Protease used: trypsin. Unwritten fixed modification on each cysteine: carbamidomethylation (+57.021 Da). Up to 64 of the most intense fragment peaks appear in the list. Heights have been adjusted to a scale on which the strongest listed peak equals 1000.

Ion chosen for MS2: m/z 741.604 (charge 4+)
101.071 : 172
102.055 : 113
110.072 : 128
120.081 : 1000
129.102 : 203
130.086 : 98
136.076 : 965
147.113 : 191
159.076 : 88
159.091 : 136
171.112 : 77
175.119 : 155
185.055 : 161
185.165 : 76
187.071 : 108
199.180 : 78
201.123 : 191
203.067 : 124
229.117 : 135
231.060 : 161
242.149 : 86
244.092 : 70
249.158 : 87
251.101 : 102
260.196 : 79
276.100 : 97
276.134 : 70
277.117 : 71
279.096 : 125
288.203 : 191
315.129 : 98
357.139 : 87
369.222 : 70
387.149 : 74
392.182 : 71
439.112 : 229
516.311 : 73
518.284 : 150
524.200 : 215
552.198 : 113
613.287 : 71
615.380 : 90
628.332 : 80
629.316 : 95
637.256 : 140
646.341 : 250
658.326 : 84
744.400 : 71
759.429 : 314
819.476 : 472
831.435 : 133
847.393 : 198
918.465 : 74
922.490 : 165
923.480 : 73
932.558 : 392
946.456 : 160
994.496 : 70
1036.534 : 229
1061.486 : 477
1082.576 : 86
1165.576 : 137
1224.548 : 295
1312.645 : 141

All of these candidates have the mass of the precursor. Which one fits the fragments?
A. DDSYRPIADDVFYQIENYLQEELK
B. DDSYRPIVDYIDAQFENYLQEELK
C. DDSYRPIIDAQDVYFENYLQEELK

Result: B, DDSYRPIVDYIDAQFENYLQEELK. The b and y ion matches total 11 for A, 15 for B and 12 for C.

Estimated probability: 99%
What each peak is: immonium Q at 101.071, immonium E at 102.055, immonium F at 120.081, y1-H2O at 129.102, y1-NH3 at 130.086, immonium Y at 136.076, y1 at 147.113, int(DA-CO) at 159.076, int(DA) at 187.071, int(ID-CO) at 201.123, a2 at 203.067, int(ID) at 229.117, b2 at 231.060, int(LQ) at 242.149, int(EN) at 244.092, int(SY) at 251.101, y2 at 260.196, int(QF) at 276.134, int(FE) at 277.117, int(DY) at 279.096, int(DAQ) at 315.129, int(QEE) at 387.149, int(DYI) at 392.182, y4 at 518.284, y5-H2O at 628.332, y5-NH3 at 629.316, b5 at 637.256, y5 at 646.341, y6 at 759.429, b7 at 847.393, a8 at 918.465, y7 at 922.490, b8 at 946.456, y8 at 1036.534, b9 at 1061.486, y9 at 1165.576, b10 at 1224.548, y10 at 1312.645